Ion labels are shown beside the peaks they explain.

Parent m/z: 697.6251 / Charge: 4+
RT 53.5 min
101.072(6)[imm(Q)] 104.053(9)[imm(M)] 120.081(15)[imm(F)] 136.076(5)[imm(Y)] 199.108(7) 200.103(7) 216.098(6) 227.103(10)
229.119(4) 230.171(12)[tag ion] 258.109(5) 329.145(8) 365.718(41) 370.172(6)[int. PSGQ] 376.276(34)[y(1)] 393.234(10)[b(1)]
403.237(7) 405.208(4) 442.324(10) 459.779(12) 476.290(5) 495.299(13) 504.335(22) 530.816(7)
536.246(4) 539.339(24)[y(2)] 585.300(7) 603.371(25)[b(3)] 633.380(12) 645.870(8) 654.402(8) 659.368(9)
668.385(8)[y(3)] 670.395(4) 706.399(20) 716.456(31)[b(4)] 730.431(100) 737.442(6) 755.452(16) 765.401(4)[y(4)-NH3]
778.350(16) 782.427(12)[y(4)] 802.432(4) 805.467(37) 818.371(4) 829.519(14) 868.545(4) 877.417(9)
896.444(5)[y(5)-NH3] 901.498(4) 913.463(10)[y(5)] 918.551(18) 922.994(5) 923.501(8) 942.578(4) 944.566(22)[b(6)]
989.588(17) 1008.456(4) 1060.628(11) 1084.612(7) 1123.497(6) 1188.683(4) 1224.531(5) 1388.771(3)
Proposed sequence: [TMT6plex]-YPLIIDPSGQATEFIMNEYK[TMT6plex], strong, 90%
Precursor mass error: +3.8 ppm
Bond coverage: 9 of 19
Looks chimeric with: [TMT6plex]-FLSEVLAAQEAQSQLLVPEQK[TMT6plex], 4+, precursor 697.40. Ions: y(2) 504.335, y(3) 633.380, b(4) 706.399, y(4) 730.431, b(5) 805.467, b(6) 918.551, y(6) 942.578, b(7) 989.588, b(8) 1060.628, b(9) 1188.683, b(11) 1388.771

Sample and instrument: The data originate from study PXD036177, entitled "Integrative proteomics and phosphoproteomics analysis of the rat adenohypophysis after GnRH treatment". The sample comes from Rattus norvegicus. The sample: material: adenohypophysis; multiplexed conditions: negative control and GnRH (gonadorelin) treated. Proteins were digested with trypsin. The instrument in this experiment was Q Exactive HF; ions were fragmented by HCD.